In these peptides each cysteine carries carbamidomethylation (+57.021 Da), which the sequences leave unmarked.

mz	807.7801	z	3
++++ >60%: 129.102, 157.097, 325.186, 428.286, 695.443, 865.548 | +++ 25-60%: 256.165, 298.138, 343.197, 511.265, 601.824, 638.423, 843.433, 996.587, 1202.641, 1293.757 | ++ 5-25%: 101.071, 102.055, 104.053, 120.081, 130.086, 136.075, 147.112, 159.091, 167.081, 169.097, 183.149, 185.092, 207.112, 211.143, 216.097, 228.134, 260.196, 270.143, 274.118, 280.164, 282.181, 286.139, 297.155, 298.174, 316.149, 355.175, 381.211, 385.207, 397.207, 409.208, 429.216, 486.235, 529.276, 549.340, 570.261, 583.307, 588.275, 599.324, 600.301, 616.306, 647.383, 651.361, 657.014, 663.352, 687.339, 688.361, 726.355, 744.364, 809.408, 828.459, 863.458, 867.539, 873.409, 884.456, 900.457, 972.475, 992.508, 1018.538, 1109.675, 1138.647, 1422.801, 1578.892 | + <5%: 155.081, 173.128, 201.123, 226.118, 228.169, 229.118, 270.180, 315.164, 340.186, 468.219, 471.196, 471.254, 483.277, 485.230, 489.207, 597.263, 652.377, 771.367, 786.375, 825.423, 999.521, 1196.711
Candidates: {"(carb)-IVSWSQVGVEPSIMGIGPIPAIK": "99%"}
PTMs: carbamylation on the N-terminus
Matched intensity: 74%
Protein match: Acetyl-CoA acetyltransferase, cytosolic (ACAT2, Q9BWD1)
Location: 280-302
Protein's organism: Homo sapiens
Residues whose order the peaks leave open: G15-I16, P18-I19, P20-A21
Annotated peaks: 101.07 immonium Q, 102.06 immonium E, 104.05 immonium M, 129.10 a1, 130.09 y1-NH3, 147.11 y1, 155.08 internal-GP, 157.10 b1, 159.09 immonium W, 167.08 internal-PS-H2O, 169.10 internal-PA, 173.13 internal-SI-CO, 183.15 internal-PI-CO, 185.09 internal-PS, 201.12 internal-SI, 211.14 internal-PI, 216.10 internal-SQ, 228.13 internal-QV, 228.17 a2, 229.12 internal-VE, 256.17 b2, 260.20 y2, 274.12 internal-SW, 280.16 internal-PSI-H2O, 282.18 internal-IPA, 286.14 internal-GVE, 297.16 internal-SQV-H2O, 298.17 internal-PSI, 315.16 internal-SQV, 325.19 b3-H2O, 343.20 b3, 385.21 internal-VGVE, 428.29 y4, 429.22 internal-PSIM, 486.24 internal-PSIMG, 489.21 internal-SWSQ, 511.27 b4-H2O, 529.28 b4, 599.32 internal-PSIMGI, 616.31 b5, 638.42 y6, 647.38 y13++, 695.44 y7, 726.36 b6-H2O, 744.36 b6, 825.42 b7-H2O, 843.43 b7, 865.55 y9, 900.46 b8, 996.59 y10, 999.52 b9, 1109.68 y11, 1196.71 y12, 1293.76 y13, 1422.80 y14, 1578.89 y16

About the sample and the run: Organism of origin: Homo sapiens. Conditions of this sample: material: primary fallopian tube epithelial cells. The digestion used trypsin. Fragmentation | HCD.